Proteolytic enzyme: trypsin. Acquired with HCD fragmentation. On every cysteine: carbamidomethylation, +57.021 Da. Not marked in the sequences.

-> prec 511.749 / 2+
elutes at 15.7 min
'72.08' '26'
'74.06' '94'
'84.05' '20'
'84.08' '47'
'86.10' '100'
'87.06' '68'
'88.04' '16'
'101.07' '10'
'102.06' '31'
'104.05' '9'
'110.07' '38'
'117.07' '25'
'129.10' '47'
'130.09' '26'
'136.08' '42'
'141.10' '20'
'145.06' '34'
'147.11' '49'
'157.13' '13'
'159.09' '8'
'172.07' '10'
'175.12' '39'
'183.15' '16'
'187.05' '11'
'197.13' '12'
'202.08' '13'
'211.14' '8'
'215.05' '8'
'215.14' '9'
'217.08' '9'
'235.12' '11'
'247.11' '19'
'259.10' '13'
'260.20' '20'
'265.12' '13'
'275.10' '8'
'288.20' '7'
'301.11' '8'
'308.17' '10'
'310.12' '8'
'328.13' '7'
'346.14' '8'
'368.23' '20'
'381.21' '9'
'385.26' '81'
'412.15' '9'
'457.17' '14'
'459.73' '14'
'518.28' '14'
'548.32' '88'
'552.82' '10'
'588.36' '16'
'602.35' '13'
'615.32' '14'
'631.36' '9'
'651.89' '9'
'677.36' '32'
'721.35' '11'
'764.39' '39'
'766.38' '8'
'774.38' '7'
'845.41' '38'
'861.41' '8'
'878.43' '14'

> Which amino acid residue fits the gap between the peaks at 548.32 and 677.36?
For a gap of 129.04, the match is glutamate (E), with residue mass 129.04.

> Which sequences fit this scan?
SGNSEYPIR
Confidence: 99%

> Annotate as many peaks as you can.
y1 +R 175.12
y2 +I 288.20
y3 +P 385.26
y4 +Y 548.32
y5 +E 677.36
y6 +S 764.39
y7 +N 878.43
b2 +SG 145.06
b4 +NS 346.14
y3-NH3 368.23
y7-NH3 861.41
b4-H2O 328.13
a2 117.07
Imm-E-H2O 84.05
Imm-L/I 86.10
Imm-N 87.06
Imm-E 102.06
Imm-Y 136.08

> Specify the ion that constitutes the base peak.
m/z 86.10 is labelled Imm-L/I, which refers to the immonium ion of leucine or isoleucine.

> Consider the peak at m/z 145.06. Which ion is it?
Ion b2 is the peak at m/z 145.06: the first 2 residues (SG), charge 1+.